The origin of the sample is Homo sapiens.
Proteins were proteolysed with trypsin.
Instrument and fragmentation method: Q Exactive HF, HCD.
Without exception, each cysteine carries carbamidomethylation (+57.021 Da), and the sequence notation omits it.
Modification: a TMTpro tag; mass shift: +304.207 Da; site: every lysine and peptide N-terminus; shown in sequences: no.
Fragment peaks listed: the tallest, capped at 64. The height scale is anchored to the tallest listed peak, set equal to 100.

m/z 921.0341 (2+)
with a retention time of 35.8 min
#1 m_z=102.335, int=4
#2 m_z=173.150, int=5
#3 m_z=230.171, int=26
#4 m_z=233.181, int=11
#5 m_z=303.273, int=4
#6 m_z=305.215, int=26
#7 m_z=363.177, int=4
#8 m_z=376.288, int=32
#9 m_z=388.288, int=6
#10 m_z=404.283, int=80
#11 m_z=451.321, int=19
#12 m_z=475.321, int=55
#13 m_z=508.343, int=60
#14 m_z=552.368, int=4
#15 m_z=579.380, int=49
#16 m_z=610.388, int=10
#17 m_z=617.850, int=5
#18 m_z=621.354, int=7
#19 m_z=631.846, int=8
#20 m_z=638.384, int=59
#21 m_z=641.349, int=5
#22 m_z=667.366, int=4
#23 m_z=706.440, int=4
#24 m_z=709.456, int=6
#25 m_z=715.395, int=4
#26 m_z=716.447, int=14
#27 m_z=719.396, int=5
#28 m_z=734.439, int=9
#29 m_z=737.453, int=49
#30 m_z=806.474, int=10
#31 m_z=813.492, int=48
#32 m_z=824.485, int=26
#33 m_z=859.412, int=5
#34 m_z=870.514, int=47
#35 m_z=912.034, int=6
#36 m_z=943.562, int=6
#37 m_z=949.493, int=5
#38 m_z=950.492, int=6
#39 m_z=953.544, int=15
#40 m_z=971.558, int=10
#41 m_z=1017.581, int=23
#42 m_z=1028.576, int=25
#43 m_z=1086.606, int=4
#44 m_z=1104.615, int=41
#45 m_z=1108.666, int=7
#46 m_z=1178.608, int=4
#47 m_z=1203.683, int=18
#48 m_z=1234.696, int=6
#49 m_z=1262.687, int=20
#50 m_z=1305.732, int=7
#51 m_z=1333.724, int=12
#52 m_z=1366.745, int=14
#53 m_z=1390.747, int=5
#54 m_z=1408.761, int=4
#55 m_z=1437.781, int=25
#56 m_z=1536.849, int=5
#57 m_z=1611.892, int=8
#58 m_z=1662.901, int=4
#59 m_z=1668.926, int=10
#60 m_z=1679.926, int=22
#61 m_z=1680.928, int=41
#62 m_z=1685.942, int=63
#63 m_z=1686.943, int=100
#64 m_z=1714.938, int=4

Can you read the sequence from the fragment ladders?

A precursor at m/z 921.0341 with charge 2+ means a neutral mass of 1840.054 Da.

y series read C-terminus first; origin at water plus a proton (19.018):
y1 451.321: +432.303 = K(+304.21)
y2 508.343: +57.022 = G
y3 579.380: +71.037 = A
y5 813.492: +234.112 = a gap, perhaps A + Y, or F + S, or H + P
y6 870.514: +57.022 = G
y7 1017.581: +147.067 = F
y8 1104.615: +87.034 = S
y9 1203.683: +99.068 = V
y10 1366.745: +163.062 = Y
y11 1437.781: +71.036 = A
Subtract the last y ion from the whole peptide (MH+): 403.28 = V with the terminal +304.21

Series: b; read from: N-terminus; start: a proton (1.007):
b1 404.283: +403.276 = V with the terminal +304.21
b2 475.321: +71.038 = A
b3 638.384: +163.063 = Y
b4 737.453: +99.069 = V
b5 824.485: +87.032 = S
b6 971.558: +147.073 = F
b7 1028.576: +57.018 = G
b9 1262.687: +234.111 = a gap, perhaps A + Y, or F + S, or H + P
b10 1333.724: +71.037 = A
b11 1390.747: +57.023 = G
Gap between the last b ion and the whole peptide (MH+, less water): 432.30 = K(+304.21)

These singly charged ions give only part of the sequence: VAYVSFG<gap 234.111>AGK.

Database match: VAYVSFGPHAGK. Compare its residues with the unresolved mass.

PH accounts for the 234.111 gap (calc. 234.112).
Whole peptide: calculated 1840.049 Da, measured 1840.054.

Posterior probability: 0.99
Explained peaks: 404.283 -> b1, 508.343 -> y2, 638.384 -> b3, 475.321 -> b2, 737.453 -> b4, 579.380 -> y3, 813.492 -> y5, 870.514 -> y6, 1104.615 -> y8, 376.288 -> a1, 824.485 -> b5, 305.215 -> cleaved tag, 1437.781 -> y11, 1028.576 -> b7, 1017.581 -> y7, 1262.687 -> b9, 451.321 -> y1, 1203.683 -> y9, 953.544 -> b6-H2O, 1366.745 -> y10, 1333.724 -> b10, 610.388 -> a3, 971.558 -> b6, 806.474 -> b5-H2O, 631.846 -> b9(2+), 1305.732 -> a10, 709.456 -> a4, 912.034 -> precursor-H2O(2+), 943.562 -> a6, 1234.696 -> a9, 719.396 -> y11(2+), 1390.747 -> b11, 1086.606 -> y8-H2O, 363.177 -> int GPHA, 667.366 -> b10(2+)